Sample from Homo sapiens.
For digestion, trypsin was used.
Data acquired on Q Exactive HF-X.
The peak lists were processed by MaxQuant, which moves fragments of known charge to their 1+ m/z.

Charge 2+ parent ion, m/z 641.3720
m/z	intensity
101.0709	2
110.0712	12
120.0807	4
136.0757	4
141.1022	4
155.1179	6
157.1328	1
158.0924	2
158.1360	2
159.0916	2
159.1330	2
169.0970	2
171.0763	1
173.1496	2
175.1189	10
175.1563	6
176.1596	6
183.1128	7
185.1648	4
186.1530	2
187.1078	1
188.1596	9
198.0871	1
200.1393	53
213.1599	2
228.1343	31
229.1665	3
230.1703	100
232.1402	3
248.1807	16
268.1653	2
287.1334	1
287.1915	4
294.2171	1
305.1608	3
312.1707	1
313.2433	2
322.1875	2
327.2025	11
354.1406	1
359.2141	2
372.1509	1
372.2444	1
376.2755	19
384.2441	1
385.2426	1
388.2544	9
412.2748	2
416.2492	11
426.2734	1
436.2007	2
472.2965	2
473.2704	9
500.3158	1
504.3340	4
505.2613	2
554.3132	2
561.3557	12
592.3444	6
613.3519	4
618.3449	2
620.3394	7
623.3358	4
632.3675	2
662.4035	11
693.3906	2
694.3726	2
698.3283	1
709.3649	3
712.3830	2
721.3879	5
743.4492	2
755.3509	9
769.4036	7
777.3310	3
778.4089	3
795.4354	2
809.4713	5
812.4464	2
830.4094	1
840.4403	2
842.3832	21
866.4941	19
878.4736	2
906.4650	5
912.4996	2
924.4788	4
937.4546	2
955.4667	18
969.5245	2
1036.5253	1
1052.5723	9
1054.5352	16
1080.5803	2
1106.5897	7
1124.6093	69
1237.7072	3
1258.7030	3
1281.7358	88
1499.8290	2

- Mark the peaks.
  - 101.0709: imm Q
- 120.0807: imm F
- 159.0916: imm W
- 230.1703: intact tag
- 376.2755: y1
- 388.2544: a1
- 416.2492: b1
- 473.2704: b2
- 504.3340: y2
- 561.3557: y3
- 592.3444: a3
- 620.3394: b3
- 632.3675: parent-H2O++
- 662.4035: y4
- 693.3906: a4
- 721.3879: b4
- 778.4089: b5
- 809.4713: y5
- 866.4941: y6
- 878.4736: a6
- 906.4650: b6
- 1281.7358: parent

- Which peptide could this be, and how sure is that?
  [TMT6plex]-WGFTGQK[TMT6plex] (confidence 99%)

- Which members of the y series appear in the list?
  y1, y2, y3, y4, y5 and y6.